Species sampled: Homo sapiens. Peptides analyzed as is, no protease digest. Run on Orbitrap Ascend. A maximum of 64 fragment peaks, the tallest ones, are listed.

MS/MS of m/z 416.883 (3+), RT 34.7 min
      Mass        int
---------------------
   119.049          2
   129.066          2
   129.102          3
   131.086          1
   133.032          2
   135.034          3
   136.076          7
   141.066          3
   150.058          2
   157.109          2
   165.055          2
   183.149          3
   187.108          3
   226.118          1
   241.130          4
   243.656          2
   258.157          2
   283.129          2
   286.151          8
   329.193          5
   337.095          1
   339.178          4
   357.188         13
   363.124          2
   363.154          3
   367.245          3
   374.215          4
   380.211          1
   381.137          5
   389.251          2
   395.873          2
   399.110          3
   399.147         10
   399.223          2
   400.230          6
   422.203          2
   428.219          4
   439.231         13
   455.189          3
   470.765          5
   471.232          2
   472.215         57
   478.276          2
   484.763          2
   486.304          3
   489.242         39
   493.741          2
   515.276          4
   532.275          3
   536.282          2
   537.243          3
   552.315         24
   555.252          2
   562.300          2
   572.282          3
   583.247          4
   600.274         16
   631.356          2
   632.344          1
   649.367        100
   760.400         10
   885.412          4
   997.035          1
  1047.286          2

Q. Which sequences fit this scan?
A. READQPLRTY - very strong

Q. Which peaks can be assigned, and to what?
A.
- y2, 283.129
- y3, 439.231
- y4, 552.315
- y5, 649.367
- b2, 286.151
- b3, 357.188
- b4, 472.215
- b5, 600.274
- y3-NH3, 422.203
- y5-H2O, 631.356
- y5-NH3, 632.344
- y6-NH3, 760.400
- y6-H2O++, 380.211
- b3-H2O, 339.178
- b4-NH3, 455.189
- b5-NH3, 583.247
- a2, 258.157
- a3, 329.193
- a5, 572.282
- internal QP, 226.118
- internal PLR, 367.245
- immonium Y, 136.076